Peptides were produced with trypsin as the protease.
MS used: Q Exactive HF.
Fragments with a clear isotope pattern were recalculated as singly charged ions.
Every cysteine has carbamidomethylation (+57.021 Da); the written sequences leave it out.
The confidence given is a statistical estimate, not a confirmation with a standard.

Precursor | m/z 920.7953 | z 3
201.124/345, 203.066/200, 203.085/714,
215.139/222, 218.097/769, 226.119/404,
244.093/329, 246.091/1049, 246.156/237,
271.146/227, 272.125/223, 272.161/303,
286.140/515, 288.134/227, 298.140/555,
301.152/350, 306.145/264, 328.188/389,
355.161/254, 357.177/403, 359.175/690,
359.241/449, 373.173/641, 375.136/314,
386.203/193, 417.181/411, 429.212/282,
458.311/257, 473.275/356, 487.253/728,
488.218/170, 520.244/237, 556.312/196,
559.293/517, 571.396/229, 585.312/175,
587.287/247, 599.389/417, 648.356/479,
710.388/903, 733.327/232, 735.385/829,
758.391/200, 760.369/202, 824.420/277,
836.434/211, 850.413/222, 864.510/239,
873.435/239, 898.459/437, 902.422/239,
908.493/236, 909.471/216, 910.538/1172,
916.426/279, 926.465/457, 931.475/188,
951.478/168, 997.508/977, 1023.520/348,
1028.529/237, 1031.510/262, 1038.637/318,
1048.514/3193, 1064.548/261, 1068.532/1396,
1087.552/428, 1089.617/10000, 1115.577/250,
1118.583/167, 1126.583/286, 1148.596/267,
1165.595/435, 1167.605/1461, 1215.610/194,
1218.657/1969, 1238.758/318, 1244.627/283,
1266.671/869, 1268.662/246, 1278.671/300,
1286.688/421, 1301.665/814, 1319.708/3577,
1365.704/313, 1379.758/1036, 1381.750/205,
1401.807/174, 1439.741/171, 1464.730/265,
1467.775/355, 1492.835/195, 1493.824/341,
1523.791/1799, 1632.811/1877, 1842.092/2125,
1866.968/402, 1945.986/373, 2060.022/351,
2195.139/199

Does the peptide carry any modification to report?
Nope.

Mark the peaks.
y2-NH3 at 201.124; b2 at 203.085; b4 at 417.181; a6 at 559.293; b6 at 587.287; y5 at 648.356; y6 at 735.385; y7 at 850.413; y17++ at 909.471; y9 at 1048.514; y21++ at 1087.552; y11 at 1244.627; y12 at 1301.665; y13 at 1464.730; y15 at 1632.811; y19 at 1945.986

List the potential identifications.
AMVDGILDGAGKPAYGPVPTDSPWFAK
Probability: 0.99